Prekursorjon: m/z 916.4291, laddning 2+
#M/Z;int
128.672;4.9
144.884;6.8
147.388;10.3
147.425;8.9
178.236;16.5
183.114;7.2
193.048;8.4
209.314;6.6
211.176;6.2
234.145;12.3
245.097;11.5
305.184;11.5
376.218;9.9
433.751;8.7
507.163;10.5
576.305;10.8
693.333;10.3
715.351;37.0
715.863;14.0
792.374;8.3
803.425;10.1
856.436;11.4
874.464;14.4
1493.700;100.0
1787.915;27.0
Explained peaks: 234.15 is y2, 305.18 is y3, 376.22 is y4, 576.31 is y6, 803.43 is y8, 874.46 is y9, 1493.70 is y14, 183.11 is a2, 245.10 is int. PM[Oxidation]
Proposed peptide: [Gln->pyro-Glu]-QVQPM[Oxidation]M[Oxidation]DLAQVAEAASK
Estimated confidence: 90%
Modifications: cyclisation to pyroglutamate on the N-terminus, oxidation on M5 and oxidation on M6 | Chemical formula: C76H126N20O28S2 | Precursor mass error: -3.0 ppm | Matched intensity: 49% | Backbone bonds with an ion: 7 of 16 | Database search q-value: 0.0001 | Protein match: Eukaryotic translation initiation factor 3 subunit F (LOC113506587, A0A7E5WWK3) | Residues: 179-195 | Species: Trichoplusia ni | Observed mass: 1830.844 Da

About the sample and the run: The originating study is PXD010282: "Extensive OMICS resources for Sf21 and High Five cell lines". Organisms in this study: Spodoptera frugiperda and Trichoplusia ni. Conditions of this sample: strain: High Five; material: cells; extract: tryptic peptides, high pH reversed-phase prefractionated; method: MaxQuant Andromeda peak list, HCD FTMS. Peptides were generated by digestion with trypsin. Fragment m/z values are singly charged equivalents where a charge could be assigned, and as recorded otherwise.